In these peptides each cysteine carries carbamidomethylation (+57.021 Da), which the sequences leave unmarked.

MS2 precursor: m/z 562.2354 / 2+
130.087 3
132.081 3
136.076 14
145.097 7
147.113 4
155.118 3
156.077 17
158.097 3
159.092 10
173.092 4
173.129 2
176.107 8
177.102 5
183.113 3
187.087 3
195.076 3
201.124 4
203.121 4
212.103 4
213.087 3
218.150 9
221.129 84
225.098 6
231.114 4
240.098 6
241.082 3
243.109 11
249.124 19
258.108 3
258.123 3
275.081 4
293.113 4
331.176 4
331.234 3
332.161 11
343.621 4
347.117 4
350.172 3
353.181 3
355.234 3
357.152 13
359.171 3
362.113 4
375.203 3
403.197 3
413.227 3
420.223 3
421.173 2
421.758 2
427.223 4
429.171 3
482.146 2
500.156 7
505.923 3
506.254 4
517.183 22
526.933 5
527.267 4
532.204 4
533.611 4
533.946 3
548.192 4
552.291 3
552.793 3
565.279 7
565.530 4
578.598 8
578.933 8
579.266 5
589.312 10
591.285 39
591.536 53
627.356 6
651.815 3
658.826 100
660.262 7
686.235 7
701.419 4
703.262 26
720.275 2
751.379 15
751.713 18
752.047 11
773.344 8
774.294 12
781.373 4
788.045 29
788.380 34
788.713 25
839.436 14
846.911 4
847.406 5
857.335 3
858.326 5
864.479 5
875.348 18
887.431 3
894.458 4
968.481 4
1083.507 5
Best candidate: TFTAWCNSH
Match confidence: very high
Other contenders: nothing close
Modifications: only the fixed ones
Explained intensity: 32%
Backbone bonds with an ion: 7 of 8
Peptide ends: one end was not made by the enzyme
Annotated peaks: 156.08 y1; 159.09 immonium W; 221.13 a2; 225.10 y2-H2O; 231.11 b2-H2O; 243.11 y2; 249.12 b2; 332.16 b3-H2O; 343.62 y5-NH3++; 350.17 b3; 357.15 y3; 359.17 int. TAW; 362.11 int. CNS; 403.20 b4-H2O; 429.17 y7-H2O++; 500.16 y4-NH3; 517.18 y4; 548.19 int. WCNS; 686.24 y5-NH3; 703.26 y5; 774.29 y6; 857.34 y7-H2O; 858.33 y7-NH3; 875.35 y7

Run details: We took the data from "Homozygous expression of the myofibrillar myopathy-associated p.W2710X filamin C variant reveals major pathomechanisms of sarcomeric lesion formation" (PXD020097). The sample is from Mus musculus. Recorded for this sample: material: soleus muscle fiber sarcoplasm, laser-microdissected; extract: tryptic digest. Digestion enzyme: trypsin. Instrument: Q Exactive.